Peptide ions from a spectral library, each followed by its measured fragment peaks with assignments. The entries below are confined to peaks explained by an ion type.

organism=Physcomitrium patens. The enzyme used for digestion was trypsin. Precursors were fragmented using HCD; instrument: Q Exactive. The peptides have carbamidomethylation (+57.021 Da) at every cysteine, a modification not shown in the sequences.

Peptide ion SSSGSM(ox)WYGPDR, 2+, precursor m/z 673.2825
147.077 38 a2
157.061 16 b2-H2O
175.071 18 b2
175.119 33 y1
244.091 16 b3-H2O
387.197 29 y3
444.220 100 y4
607.286 71 y5
793.363 42 y6
876.394 19 y7-CH4SO
940.387 21 y7
1020.459 17 y9-CH4SO
1084.453 39 y9
Estimated confidence: confident

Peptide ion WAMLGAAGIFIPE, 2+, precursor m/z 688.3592
120.081 28 imm. F
148.060 2 y1
159.091 3 imm. W
183.149 1 internal IP-CO
211.143 2 internal IP
227.102 2 y2-H2O
245.113 100 y2
258.123 5 b2
261.160 1 internal IF
318.181 1 internal GIF
358.197 2 y3
389.163 1 b3
630.302 1 b6
701.346 1 b7
758.368 3 b8
871.446 2 b9
Estimated confidence: confident